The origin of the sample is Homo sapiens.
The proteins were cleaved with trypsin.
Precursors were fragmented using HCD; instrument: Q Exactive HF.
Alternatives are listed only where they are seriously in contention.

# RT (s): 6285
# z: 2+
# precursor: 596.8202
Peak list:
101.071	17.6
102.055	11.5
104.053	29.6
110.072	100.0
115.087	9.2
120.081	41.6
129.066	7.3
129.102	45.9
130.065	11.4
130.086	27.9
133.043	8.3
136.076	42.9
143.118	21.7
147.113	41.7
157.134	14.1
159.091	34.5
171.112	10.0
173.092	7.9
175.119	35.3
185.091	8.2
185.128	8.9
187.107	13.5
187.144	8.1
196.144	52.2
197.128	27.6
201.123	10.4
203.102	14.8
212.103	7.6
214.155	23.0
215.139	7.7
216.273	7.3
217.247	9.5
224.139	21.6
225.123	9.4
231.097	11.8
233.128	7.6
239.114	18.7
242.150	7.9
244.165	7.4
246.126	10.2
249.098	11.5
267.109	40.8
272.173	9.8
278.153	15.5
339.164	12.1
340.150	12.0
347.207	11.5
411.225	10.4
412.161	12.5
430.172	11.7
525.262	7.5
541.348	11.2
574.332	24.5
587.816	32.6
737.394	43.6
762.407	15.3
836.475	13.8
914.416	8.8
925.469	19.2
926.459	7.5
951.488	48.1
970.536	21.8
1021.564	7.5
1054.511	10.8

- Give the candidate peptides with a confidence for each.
  QLDVYNLTAR (99%)

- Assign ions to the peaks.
    101.071 a1
  136.076 imm(Y)
  175.119 y1
  214.155 a2
  224.139 b2-H2O
  225.123 b2-NH3
  242.150 b2
  339.164 b3-H2O
  340.150 b3-NH3
  347.207 y3
  574.332 y5
  587.816 p-H2O²⁺
  737.394 y6
  951.488 y8

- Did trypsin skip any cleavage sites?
  There are none.

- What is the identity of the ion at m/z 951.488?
  For m/z 951.488, the assignment is y8: the last 8 residues (DVYNLTAR), charge 1+.

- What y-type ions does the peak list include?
  y1, y3, y5, y6 and y8.